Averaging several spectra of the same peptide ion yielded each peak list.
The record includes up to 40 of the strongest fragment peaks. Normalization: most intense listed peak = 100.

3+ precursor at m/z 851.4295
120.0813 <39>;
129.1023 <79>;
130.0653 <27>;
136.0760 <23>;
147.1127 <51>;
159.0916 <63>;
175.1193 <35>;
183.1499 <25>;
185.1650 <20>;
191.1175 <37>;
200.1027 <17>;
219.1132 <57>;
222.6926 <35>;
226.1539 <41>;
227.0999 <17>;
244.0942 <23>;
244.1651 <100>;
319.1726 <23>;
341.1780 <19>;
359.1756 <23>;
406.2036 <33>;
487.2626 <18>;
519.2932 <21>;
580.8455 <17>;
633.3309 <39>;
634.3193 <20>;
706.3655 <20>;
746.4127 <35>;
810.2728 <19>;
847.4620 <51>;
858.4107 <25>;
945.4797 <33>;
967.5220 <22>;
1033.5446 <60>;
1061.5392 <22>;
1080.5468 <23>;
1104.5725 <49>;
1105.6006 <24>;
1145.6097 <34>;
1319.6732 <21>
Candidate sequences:
1. FAVLDRDQTVSSQ[Deamidated]AWTLNLSGSR (strong, 95%)
Modified residues: deamidation on Q13 | Calculated mass: 2551.2667 Da | Intensity explained: 50% | Organism: Escherichia coli | Residues whose order the peaks leave open: F1-A2, V3-Q8, T9-V10, G21-S22
Fragment assignments: 120.0813 (immonium F) | 159.0916 (immonium W) | 175.1193 (y1) | 191.1175 (a2) | 219.1132 (b2) | 244.0942 (internal DQ) | 319.1726 (y3) | 359.1756 (internal AWT) | 406.2036 (y4) | 519.2932 (y5) | 633.3309 (y6) | 746.4127 (y7) | 847.4620 (y8) | 945.4797 (b8) | 1033.5446 (y9) | 1104.5725 (y10) | 1145.6097 (b10) | 1319.6732 (b12)

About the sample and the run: Biological source: Escherichia coli. Fragmentation type: HCD.